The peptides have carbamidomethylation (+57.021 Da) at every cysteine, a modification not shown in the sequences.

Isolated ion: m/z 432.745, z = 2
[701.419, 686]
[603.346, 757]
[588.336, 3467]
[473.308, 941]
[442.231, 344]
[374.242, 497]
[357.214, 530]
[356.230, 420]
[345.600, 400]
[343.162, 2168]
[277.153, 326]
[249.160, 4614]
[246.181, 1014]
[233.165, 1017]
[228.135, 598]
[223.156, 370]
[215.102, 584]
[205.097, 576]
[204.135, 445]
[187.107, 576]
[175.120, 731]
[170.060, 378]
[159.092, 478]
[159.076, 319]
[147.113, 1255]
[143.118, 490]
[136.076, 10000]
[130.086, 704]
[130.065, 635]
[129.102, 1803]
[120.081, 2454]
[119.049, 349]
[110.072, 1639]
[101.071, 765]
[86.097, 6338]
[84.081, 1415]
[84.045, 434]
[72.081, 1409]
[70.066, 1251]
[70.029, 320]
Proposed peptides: {"YIDVQVK": "99%"}
Modifications: none
Elemental formula: C40H65N9O12
Matched intensity: 76%
Cleavages seen: 6 of 6
Protein: Uncharacterized protein (PBR_0176, D8DZW9)
Location: 263-269
Species: Segatella baroniae
Precursor neutral mass: 863.475 Da
Fragment annotation:
136.076: imm Y
86.097: imm L/I
249.160: a(2)
588.336: y(5)
343.162: internal DVQ
129.102: y(1)-18
84.081: imm K-17
72.081: imm V
147.113: y(1)
246.181: y(2)
473.308: y(4)
101.071: imm Q
130.086: y(1)-17
701.419: y(6)
228.135: internal VQ
215.102: internal DV
187.107: internal DV-28
357.214: y(3)-17
374.242: y(3)
84.045: imm Q-17
356.230: y(3)-18
442.231: internal DVQV
277.153: b(2)

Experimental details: Taxonomy: Segatella baroniae B14. Conditions of this sample: strain: B14; material: cells; medium: M2-B. The protein sample was treated with trypsin for digestion. Instrument and fragmentation method: Q Exactive HF, HCD.